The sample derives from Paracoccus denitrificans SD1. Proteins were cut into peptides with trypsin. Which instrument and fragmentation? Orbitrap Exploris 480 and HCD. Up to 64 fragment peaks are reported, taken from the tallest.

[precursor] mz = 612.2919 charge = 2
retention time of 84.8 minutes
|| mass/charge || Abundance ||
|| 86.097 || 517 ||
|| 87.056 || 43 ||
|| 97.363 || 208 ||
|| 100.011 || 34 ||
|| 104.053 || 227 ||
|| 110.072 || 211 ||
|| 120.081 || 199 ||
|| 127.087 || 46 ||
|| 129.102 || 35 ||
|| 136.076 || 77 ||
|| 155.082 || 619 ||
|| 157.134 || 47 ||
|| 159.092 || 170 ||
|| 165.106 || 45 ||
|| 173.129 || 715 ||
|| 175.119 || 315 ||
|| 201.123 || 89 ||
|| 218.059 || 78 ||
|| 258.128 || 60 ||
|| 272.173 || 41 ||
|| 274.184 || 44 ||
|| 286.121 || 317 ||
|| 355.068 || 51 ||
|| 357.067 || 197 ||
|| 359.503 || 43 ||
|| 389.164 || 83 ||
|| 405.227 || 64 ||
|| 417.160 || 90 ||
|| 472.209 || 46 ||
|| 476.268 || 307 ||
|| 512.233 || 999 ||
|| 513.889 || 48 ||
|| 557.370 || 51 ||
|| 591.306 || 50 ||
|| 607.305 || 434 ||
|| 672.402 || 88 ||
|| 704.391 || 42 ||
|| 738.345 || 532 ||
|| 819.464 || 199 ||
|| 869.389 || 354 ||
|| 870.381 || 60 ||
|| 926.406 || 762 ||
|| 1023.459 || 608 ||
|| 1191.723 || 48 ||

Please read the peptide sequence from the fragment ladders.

Given a precursor m/z of 612.2919 and a charge of 2+, the neutral mass equals 1222.569 Da.

From the C-terminus, the y series, with water plus one proton (19.018) as its origin:
y1 175.119: +156.101 = R
y2 274.184: +99.065 = V
y3 405.227: +131.043 = M
y4 476.268: +71.041 = A
y5 607.305: +131.037 = M
y6 738.345: +131.040 = M
y7 869.389: +131.044 = M
y8 926.406: +57.017 = G
y9 1023.459: +97.053 = P
Taking the last y ion from MH+ leaves 200.12 = a mass that would fit L/I + S, or T + V

What the steps support is <200.12>PGMMMAMVR; they leave the rest open.

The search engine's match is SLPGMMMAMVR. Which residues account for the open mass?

The gap of 200.12 is SL, calculated 200.116.
Its calculated mass is 1222.569 Da, and the precursor gives 1222.569.

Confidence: confident, 99%
Marked peaks: 175.119: y1, 274.184: y2, 405.227: y3, 476.268: y4, 607.305: y5, 738.345: y6, 869.389: y7, 926.406: y8, 1023.459: y9, 512.233: y9 2+, 201.123: b2, 173.129: a2, 127.087: internal PG-CO, 155.082: internal PG, 286.121: internal PGM, 417.160: internal PGMM, 86.097: L/I immonium, 104.053: M immonium